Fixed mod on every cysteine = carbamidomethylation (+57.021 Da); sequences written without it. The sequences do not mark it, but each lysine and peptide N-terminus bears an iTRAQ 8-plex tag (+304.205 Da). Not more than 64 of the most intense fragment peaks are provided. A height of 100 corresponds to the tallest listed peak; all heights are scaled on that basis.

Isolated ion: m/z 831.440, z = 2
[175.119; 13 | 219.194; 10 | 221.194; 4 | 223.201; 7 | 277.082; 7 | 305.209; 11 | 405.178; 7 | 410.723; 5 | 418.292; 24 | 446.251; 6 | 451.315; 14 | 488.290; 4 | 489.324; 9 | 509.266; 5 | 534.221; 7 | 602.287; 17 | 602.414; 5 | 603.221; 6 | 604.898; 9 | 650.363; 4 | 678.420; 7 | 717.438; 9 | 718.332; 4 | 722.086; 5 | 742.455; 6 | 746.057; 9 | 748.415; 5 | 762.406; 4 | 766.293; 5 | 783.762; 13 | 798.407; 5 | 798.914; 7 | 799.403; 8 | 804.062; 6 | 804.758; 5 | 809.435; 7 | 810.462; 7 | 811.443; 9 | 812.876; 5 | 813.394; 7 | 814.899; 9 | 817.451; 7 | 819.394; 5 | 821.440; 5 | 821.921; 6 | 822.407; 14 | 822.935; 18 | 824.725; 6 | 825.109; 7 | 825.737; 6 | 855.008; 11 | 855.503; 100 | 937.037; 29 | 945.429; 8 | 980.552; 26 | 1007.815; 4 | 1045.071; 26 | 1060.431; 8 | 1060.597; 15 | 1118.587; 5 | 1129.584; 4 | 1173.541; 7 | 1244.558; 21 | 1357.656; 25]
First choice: LALDDLDNTPDR (almost certain)
PTMs: only the fixed ones | Molecular formula: C63[13C]7H116N19[15N]O26 | Monoisotopic mass: 1660.8575 Da | Protein's organism: Phaeodactylum tricornutum | Residues whose order the peaks leave open: D5-D7, N8-D11
Annotation: 418.292 -> b1, 1244.558 -> y11, 822.935 -> prec-17^2, 602.287 -> y5, 1060.597 -> b7, 175.119 -> y1, 305.209 -> tag ion, 717.438 -> b4, 945.429 -> y8, 1173.541 -> y10, 602.414 -> b3

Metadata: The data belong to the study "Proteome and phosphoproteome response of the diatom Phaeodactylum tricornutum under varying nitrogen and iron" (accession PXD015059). organism=Phaeodactylum tricornutum. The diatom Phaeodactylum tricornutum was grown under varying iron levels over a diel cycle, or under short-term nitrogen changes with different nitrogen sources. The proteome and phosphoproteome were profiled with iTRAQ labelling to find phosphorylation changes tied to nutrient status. The sample: material: cells. For digestion, trypsin was used. Analysis was carried out on LTQ Orbitrap Velos.